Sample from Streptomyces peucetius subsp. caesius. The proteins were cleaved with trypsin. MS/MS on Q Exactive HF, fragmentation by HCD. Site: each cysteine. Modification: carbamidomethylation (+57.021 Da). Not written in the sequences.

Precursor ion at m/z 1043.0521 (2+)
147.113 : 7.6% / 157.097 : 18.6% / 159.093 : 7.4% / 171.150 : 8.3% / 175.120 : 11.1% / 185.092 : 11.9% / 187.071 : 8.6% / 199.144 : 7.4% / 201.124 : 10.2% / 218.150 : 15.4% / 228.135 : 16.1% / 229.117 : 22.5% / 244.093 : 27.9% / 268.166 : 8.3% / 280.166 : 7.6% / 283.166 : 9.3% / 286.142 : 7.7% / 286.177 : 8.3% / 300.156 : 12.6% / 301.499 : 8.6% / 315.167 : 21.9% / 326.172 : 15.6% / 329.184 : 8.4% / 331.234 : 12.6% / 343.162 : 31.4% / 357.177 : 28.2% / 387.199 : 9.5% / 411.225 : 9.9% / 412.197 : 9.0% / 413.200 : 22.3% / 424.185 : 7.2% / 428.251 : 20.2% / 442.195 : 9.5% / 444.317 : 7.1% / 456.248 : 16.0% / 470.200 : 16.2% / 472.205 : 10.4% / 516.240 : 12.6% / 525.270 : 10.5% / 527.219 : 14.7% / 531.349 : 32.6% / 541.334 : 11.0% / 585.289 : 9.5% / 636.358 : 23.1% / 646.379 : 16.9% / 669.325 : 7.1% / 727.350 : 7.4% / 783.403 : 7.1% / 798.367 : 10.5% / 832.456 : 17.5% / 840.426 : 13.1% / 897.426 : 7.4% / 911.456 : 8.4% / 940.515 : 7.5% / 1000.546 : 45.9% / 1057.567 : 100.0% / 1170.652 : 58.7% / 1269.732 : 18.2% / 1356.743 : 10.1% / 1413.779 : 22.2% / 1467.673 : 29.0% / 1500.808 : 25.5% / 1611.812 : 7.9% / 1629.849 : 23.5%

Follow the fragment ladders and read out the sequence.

Charge 2+ and m/z 1043.0521 put the neutral mass of the precursor at 2084.090 Da.

y-ion ladder, read starting at the C-terminus, from H2O plus a proton (19.018):
y1 147.113: +128.095 = K
y2 218.150: +71.037 = A
y3 331.234: +113.084 = L/I
y4 444.317: +113.083 = L/I
y5 531.349: +87.032 = S
y6 646.379: +115.030 = D
y7 832.456: +186.077 = W
y9 1000.546: +168.090 = a gap consistent with A + P
y10 1057.567: +57.021 = G
y11 1170.652: +113.085 = L/I
y12 1269.732: +99.080 = V
y14 1413.779: +144.047 = a gap consistent with G + S
y15 1500.808: +87.029 = S
y16 1629.849: +129.041 = E
Difference between MH+ and the last y ion: 455.25 = an unresolved gap

b ions, from the N-terminus, starting at a proton (1.007):
b2 229.117: +228.110 = a gap consistent with D + L/I, or E + V, or M + P
b3 300.156: +71.039 = A
b4 357.177: +57.021 = G
b5 456.248: +99.071 = V
b6 585.289: +129.041 = E

The steps fix (228.110 Da)AGVES(144.047 Da)VLG(168.090 Da)WDSLLAK, where a mass stands for residues that they leave open. Leu and Ile weigh the same, so both are written L.

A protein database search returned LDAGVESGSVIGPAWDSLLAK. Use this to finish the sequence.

228.110 Da is LD, whose residues add up to 228.111.
144.047 Da is GS, whose residues add up to 144.053.
168.090 Da is PA, whose residues add up to 168.090.
Its calculated mass is 2084.079 Da, and the precursor gives 2084.090.

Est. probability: 99%
Assignments: 147.113 -> y1; 157.097 -> internal-GV; 159.093 -> imm(W); 187.071 -> internal-DA; 201.124 -> a2; 218.150 -> y2; 228.135 -> internal-AGV; 229.117 -> b2; 244.093 -> internal-DAG; 268.166 -> internal-IGP; 286.142 -> internal-GVE; 300.156 -> b3; 329.184 -> a4; 331.234 -> y3; 343.162 -> internal-DAGV; 357.177 -> b4; 412.197 -> internal-GPAW; 428.251 -> a5; 444.317 -> y4; 456.248 -> b5; 470.200 -> internal-PAWD; 531.349 -> y5; 585.289 -> b6; 646.379 -> y6; 798.367 -> b9-H2O; 832.456 -> y7; 897.426 -> b10-H2O; 1000.546 -> y9; 1057.567 -> y10; 1170.652 -> y11; 1269.732 -> y12; 1356.743 -> y13; 1413.779 -> y14; 1500.808 -> y15; 1629.849 -> y16